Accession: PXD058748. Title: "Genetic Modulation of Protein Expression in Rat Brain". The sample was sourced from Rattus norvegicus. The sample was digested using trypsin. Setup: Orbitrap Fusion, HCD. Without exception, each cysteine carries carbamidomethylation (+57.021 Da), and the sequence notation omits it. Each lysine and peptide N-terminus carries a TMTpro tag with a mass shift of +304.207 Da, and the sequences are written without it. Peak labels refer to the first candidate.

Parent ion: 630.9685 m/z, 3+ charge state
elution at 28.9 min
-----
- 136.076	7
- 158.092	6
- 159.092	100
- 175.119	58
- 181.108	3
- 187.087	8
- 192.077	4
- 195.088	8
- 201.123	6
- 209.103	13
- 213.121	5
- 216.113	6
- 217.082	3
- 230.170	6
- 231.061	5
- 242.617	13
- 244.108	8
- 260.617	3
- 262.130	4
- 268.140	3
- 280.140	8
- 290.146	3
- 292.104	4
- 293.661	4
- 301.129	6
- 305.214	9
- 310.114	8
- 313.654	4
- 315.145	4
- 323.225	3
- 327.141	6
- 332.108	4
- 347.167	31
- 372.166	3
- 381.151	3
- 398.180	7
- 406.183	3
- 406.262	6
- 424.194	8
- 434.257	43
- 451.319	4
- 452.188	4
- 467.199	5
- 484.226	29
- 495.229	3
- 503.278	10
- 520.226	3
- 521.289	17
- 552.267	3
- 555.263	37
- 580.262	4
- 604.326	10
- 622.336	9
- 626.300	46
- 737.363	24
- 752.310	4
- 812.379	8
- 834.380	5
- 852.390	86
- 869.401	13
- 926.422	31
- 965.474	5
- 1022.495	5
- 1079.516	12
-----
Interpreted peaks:
- 175.119: y1+
- 290.146: y2+
- 347.167: y3+
- 484.226: y4+
- 242.617: y4++
- 555.263: y5+
- 626.300: y6+
- 313.654: y6++
- 812.379: y7+
- 869.401: y8+
- 926.422: y9+
- 434.257: b1+
- 521.289: b2+
- 622.336: b3+
- 737.363: b4+
- 852.390: b5+
- 965.474: b6+
- 1022.495: b7+
- 1079.516: b8+
- 158.092: y1-NH3+
- 467.199: y4-NH3+
- 398.180: y7-NH3++
- 503.278: b2-H2O+
- 604.326: b3-H2O+
- 834.380: b5-H2O+
- 406.262: a1+
- 181.108: internal AH-CO
- 195.088: internal HG
- 209.103: internal AH
- 216.113: internal GW-CO
- 217.082: internal TD
- 231.061: internal DD
- 244.108: internal GW
- 280.140: internal AAH
- 301.129: internal GGW
- 310.114: internal HGD
- 315.145: internal GWA
- 332.108: internal TDD
- 372.166: internal GGWA
- 381.151: internal AHGD
- 159.092: immonium W
- 305.214: cleaved tag
Top hit: ESTDDLGGWAAHGDR, 99%
Modified residues: only the fixed ones | Molecular formula: C73[13C]7H120N22[15N]2O29 | Bond coverage: 14 of 14 | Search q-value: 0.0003 | Protein's organism: Rattus norvegicus | Neutral mass: 1889.884 Da | Residues the ladder does not order: none